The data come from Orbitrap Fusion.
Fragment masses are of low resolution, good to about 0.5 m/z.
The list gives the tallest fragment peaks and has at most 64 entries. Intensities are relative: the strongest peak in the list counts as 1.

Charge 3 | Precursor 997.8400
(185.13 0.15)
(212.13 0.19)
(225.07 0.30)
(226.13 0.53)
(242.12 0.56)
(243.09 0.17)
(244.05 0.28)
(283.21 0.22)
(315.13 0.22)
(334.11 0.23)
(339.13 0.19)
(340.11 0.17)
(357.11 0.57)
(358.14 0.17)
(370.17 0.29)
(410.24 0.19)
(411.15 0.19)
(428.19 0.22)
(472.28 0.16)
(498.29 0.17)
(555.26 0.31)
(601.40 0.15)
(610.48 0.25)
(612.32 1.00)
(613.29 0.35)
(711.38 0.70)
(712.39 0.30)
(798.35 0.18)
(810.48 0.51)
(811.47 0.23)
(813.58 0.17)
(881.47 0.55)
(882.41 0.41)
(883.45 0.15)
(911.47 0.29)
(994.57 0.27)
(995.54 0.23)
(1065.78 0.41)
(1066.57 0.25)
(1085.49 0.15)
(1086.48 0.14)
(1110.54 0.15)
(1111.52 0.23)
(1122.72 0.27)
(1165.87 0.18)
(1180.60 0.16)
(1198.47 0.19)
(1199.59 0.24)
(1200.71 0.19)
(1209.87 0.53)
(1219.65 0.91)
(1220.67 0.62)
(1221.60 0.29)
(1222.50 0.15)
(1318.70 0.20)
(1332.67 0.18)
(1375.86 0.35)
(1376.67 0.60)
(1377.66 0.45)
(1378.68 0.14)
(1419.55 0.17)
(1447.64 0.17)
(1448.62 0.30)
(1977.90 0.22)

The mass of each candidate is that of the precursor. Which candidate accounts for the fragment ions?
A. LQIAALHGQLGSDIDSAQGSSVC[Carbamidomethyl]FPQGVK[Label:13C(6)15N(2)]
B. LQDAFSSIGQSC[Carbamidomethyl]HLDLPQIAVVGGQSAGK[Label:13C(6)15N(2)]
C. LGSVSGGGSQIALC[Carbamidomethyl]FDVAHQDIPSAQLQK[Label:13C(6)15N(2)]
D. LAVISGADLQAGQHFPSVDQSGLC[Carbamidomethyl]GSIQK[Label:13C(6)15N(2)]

(B)
Ion matches (b and y): 7 for A, 23 for B, 4 for C and 8 for D.

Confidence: 0.99
Fragment annotation:
  212.13 y(2)
  283.21 y(3)
  370.17 y(4)
  498.29 y(5)
  555.26 y(6)
  612.32 y(7)
  711.38 y(8)
  810.48 y(9)
  881.47 y(10)
  994.57 y(11)
  1219.65 y(13)
  610.48 y(13)^2
  1332.67 y(14)
  1447.64 y(15)
  1065.78 y(21)^2
  1165.87 y(23)^2
  1375.86 y(27)^2
  242.12 b(2)
  357.11 b(3)
  428.19 b(4)
  1419.55 b(28)^2
  225.07 b(2)-NH3
  339.13 b(3)-H2O
  410.24 b(4)-H2O
  358.14 b(3) isotope
  613.29 y(7) isotope
  712.39 y(8) isotope
  811.47 y(9) isotope
  1220.67 y(13) isotope